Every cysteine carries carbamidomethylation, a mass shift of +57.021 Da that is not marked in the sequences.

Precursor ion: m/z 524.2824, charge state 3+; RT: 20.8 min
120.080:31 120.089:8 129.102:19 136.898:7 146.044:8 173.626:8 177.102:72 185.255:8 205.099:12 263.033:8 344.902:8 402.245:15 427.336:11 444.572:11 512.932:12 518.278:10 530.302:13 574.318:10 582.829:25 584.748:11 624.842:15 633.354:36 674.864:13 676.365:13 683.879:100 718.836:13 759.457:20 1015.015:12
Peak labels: 120.080 F immonium, 177.102 a2, 205.099 b2, 402.245 y4, 518.278 prec-H2O 3+, 530.302 y5, 574.318 y10-NH3 2+, 582.829 y10 2+, 624.842 y11-NH3 2+, 633.354 y11 2+, 674.864 y12-H2O 2+, 683.879 y12 2+, 759.457 y7
Interpretation: GFTTNYKTKQGGLR
Confidence in the match: 90%
Molecular formula: C69H111N21O21
Precursor error: -0.6 ppm
Matched intensity: 70%
Bonds covered: 6 of 13
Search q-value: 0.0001
Measured neutral mass: 1569.825 Da

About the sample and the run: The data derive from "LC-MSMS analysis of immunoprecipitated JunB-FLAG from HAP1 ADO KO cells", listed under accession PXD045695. The sample is from Homo sapiens. Experimental condition: strain: HAP1; material: cells; genotype: ADO knockout, transfected with JUNB-FLAG plasmid; health: chronic myelogenous leukemia derived cell line; treatment: non-targeting control siRNA; dose: 25 nM siRNA; medium: IMDM; extract: JUNB-FLAG immunoprecipitation (Flag-Trap), Arg-C digest. The fragmentation method was HCD, and the measurements were made on Orbitrap Eclipse.